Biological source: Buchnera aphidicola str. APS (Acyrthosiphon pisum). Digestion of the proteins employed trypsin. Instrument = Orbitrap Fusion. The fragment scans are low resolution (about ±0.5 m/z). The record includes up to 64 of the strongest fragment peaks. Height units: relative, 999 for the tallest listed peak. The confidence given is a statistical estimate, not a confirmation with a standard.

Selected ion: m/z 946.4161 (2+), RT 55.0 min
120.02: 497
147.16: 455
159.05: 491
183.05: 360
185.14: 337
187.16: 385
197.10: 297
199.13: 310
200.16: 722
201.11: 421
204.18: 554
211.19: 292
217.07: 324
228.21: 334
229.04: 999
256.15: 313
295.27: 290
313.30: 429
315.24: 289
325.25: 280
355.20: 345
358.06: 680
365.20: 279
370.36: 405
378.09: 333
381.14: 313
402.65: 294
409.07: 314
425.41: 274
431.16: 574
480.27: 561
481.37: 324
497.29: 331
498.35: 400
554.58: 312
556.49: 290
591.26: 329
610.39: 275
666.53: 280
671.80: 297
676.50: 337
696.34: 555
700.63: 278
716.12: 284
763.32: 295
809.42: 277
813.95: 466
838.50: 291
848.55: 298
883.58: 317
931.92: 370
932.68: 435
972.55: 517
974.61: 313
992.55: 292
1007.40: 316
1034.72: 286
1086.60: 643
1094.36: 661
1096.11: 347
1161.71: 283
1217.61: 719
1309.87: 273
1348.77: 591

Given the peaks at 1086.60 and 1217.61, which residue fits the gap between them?
Spacing 131.01 -> methionine (M), residue mass 131.04.

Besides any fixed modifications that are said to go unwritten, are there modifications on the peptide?
The answer is no.

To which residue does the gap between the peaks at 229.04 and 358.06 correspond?
Spacing 129.02 -> glutamate (E), residue mass 129.04.

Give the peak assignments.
{"147.16": "y1", "204.18": "y2", "480.27": "y4", "696.34": "y6", "809.42": "y7", "972.55": "y8", "1086.60": "y9", "1217.61": "y10", "1348.77": "y11", "229.04": "b2", "358.06": "b3", "315.24": "y3-H2O", "211.19": "b2-H2O", "120.02": "immonium F", "159.05": "immonium W"}

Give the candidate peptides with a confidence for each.
IDEWMMNYLSEFEGK
Est. probability: 99%